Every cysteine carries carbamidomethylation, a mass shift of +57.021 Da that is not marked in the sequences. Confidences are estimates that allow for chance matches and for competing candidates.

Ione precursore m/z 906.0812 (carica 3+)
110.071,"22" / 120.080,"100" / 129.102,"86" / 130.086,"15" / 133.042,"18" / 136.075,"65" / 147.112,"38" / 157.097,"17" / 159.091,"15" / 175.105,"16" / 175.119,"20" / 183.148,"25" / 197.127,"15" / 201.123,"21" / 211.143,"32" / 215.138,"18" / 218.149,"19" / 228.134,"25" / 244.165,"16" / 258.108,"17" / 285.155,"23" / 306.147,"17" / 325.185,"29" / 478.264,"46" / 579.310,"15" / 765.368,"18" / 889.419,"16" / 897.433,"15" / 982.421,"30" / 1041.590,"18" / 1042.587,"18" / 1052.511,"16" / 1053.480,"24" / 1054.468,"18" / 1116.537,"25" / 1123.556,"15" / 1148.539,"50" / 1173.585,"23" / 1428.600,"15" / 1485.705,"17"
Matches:
#1 GVQFEQPLLEFSGACAGCGETPYAK, very likely
Calculated monoisotopic mass: 2715.2309 Da | Precursor mass error: -3.4 ppm | Bonds covered: 10 of 24 | Measured neutral mass: 2715.222 Da
Annotation:
imm(F) 120.080
a2 129.102
y1-NH3 130.086
imm(C(cam)) 133.042
imm(Y) 136.075
y1 147.112
b2 157.097
int PL-CO 183.148
y2-NH3 201.123
int PL 211.143
y2 218.149
int VQ 228.134
int EQ 258.108
b3 285.155
y4 478.264
y5 579.310
y7 765.368
y9 982.421
y10 1053.480
b10-H2O 1123.556
y14 1428.600

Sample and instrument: Conditions of this sample: organism: human gut metagenome; material: feces (ex vivo cultured gut microbiota). Proteolysis: trypsin. Peptides were fragmented with HCD and the spectra were recorded on Orbitrap Exploris 480.